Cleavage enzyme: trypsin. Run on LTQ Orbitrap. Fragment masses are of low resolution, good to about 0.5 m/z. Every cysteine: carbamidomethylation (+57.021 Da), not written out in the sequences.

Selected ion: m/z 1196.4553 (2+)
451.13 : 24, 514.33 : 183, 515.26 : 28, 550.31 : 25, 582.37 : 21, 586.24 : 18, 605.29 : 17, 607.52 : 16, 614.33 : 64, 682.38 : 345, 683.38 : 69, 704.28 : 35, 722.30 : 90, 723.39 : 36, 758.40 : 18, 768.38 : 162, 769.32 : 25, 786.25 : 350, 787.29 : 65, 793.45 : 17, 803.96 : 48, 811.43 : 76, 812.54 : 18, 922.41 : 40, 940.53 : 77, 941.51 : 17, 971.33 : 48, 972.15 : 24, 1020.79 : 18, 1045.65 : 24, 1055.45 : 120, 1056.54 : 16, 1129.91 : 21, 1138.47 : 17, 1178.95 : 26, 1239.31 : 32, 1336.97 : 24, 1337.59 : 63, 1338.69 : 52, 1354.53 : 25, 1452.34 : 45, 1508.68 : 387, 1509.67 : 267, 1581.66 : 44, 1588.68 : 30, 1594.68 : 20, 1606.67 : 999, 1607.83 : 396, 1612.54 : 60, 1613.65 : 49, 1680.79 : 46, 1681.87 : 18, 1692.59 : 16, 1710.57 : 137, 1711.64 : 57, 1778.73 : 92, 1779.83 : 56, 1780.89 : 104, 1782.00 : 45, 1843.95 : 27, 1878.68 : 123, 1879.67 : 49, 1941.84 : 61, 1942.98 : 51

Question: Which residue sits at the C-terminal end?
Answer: Arginine [R].

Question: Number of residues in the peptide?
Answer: It contains 23 residues.

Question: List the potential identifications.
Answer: GM[Oxidation]FVYGDPGDS[Phospho]DDEEPAPGAGGR
Conf.: 0.99

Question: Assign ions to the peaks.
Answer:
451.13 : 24 b4, 514.33 : 183 y6, 515.26 : 28 y6 13C, 550.31 : 25 none, 582.37 : 21 none, 586.24 : 18 none, 605.29 : 17 none, 607.52 : 16 none, 614.33 : 64 b5, 682.38 : 345 y8, 683.38 : 69 y8 13C, 704.28 : 35 none, 722.30 : 90 none, 723.39 : 36 none, 758.40 : 18 a7, 768.38 : 162 b7-H2O, 769.32 : 25 none, 786.25 : 350 b7, 787.29 : 65 b7 13C, 793.45 : 17 y9-H2O, 803.96 : 48 y16++, 811.43 : 76 y9, 812.54 : 18 none, 922.41 : 40 none, 940.53 : 77 none, 941.51 : 17 none, 971.33 : 48 y19++, 972.15 : 24 none, 1020.79 : 18 none, 1045.65 : 24 y21-H3PO4++, 1055.45 : 120 b10 or y11, 1056.54 : 16 none, 1129.91 : 21 none, 1138.47 : 17 none, 1178.95 : 26 none, 1239.31 : 32 none, 1336.97 : 24 none, 1337.59 : 63 none, 1338.69 : 52 none, 1354.53 : 25 none, 1452.34 : 45 none, 1508.68 : 387 y16-H3PO4, 1509.67 : 267 none, 1581.66 : 44 b14, 1588.68 : 30 y16-H2O, 1594.68 : 20 none, 1606.67 : 999 y16, 1607.83 : 396 y16 13C, 1612.54 : 60 b15-H3PO4, 1613.65 : 49 b15-H3PO4 13C, 1680.79 : 46 y18-H3PO4, 1681.87 : 18 y18-H3PO4 13C, 1692.59 : 16 b15-H2O, 1710.57 : 137 b15, 1711.64 : 57 b15 13C, 1778.73 : 92 y18, 1779.83 : 56 y18 13C, 1780.89 : 104 b17-H3PO4, 1782.00 : 45 b17-H3PO4 13C, 1843.95 : 27 none, 1878.68 : 123 b17, 1879.67 : 49 b17 13C, 1941.84 : 61 y19, 1942.98 : 51 none

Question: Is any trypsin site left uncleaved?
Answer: Count: 0.

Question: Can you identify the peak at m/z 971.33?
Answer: m/z 971.33: y19++, the last 19 residues (YGDPGDSDDEEPAPGAGGR), charge 2+.

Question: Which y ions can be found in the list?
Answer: y6, y8, y9, y16, y18 and y19.